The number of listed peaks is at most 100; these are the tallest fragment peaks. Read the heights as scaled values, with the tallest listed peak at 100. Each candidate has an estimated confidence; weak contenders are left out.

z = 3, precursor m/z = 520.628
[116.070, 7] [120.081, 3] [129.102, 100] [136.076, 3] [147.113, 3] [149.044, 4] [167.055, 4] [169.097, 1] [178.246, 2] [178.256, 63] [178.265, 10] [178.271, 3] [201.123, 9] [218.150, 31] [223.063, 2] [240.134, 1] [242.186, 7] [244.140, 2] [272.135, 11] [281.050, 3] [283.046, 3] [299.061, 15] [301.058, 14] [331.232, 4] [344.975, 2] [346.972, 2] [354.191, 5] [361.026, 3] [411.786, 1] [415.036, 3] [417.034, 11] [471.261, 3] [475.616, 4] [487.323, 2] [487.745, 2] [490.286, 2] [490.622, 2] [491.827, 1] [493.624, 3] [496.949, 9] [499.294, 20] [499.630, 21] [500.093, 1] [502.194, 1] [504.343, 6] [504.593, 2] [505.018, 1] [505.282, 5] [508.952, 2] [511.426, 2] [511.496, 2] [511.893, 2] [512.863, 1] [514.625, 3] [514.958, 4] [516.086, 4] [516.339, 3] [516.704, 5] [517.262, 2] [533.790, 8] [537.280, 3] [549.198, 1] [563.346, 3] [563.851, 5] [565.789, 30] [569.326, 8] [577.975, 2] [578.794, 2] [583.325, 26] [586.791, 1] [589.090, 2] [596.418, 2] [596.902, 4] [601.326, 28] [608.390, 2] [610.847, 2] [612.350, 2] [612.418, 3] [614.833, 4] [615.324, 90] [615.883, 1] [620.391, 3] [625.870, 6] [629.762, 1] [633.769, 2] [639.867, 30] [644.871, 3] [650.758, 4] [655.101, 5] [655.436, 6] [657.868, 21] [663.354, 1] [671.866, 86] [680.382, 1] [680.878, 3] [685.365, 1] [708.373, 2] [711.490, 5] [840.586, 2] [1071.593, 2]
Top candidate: RDM[Oxidation]RQTVAVGVIKA
Conf.: very likely, 90%
PTMs: oxidation on M3
Share of listed intensity explained: 38%
Cleavages seen: 6 of 13
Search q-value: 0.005
Precursor neutral mass: 1558.862 Da
Peak annotations: 218.150 is y2+, 331.232 is y3+, 487.323 is y5+, 644.871 is y12++, 272.135 is b2+, 487.745 is b8++, 537.280 is b9++, 565.789 is b10++, 615.324 is b11++, 671.866 is b12++, 201.123 is y2-NH3+, 663.354 is b12-NH3++, 244.140 is a2+, 499.294 is p-CH4SO+++, 514.625 is p-H2O+++, 499.630 is p-CH4SO+++ iso1, 514.958 is p-H2O+++ iso1

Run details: Sample: Homo sapiens. Conditions of this sample: material: brain tumor tissue; clinical group: medulloblastoma; extract: HLA class II immunoprecipitation (Tü39 and L243). Prep note: protease digestion skipped. MS instrument: Orbitrap Fusion Lumos | fragmentation: HCD.